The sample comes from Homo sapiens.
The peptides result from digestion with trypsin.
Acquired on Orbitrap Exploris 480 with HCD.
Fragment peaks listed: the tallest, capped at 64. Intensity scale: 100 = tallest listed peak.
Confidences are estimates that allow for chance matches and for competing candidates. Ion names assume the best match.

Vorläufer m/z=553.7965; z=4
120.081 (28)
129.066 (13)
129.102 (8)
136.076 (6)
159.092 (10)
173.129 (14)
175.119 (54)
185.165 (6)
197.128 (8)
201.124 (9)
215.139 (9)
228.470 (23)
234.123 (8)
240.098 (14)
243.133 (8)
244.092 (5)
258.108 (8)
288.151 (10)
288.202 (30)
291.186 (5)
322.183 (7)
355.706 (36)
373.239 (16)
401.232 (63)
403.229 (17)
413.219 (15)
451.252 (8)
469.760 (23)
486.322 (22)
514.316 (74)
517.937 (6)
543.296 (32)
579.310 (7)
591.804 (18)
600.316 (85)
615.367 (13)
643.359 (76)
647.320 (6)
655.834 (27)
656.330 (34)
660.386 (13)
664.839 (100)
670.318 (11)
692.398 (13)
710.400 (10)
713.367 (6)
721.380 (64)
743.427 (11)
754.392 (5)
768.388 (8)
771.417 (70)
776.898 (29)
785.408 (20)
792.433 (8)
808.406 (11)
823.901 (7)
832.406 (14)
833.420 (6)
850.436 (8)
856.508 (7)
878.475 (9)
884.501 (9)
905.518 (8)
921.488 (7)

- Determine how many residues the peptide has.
  Its length is 17 residues.

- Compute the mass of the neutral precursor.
  2211.157 Da, i.e. (m/z − 1.00728) × 4.

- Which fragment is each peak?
  y1 175.12
y4 2+ 291.19
y5 710.40
y5 2+ 355.71
y6 2+ 413.22
y7 2+ 469.76
y8 2+ 543.30
y9 2+ 600.32
y10 2+ 664.84
y11 2+ 721.38
y12 2+ 785.41
b2 288.15
b3 401.23
b4 514.32
b5 643.36
b5 2+ 322.18
b6 771.42
b7 884.50
y3-NH3 451.25
y5-H2O 692.40
y6-NH3 808.41
y7-NH3 921.49
y9-NH3 2+ 591.80
y10-H2O 2+ 655.83
y10-NH3 2+ 656.33
y12-NH3 2+ 776.90
b6-NH3 754.39
a3 373.24
a4 486.32
a5 615.37
a6 743.43
a7 856.51
internal-IE-CO 215.14
internal-EQ-H2O 240.10
internal-IE 243.13
internal-EN 244.09
internal-EQ 258.11
immonium F 120.08

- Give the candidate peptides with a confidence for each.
  * RMLIEQLENFLDEIHRR | high

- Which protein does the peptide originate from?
  Integrator complex subunit 6 (INTS6, Q9UL03), residues 861 to 877.

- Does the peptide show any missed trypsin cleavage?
  2: after R1 and R16.

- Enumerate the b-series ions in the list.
  b2, b3, b4, b5, b6 and b7.

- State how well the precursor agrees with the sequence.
  Error -0.6 ppm vs. calculated m/z 553.7968.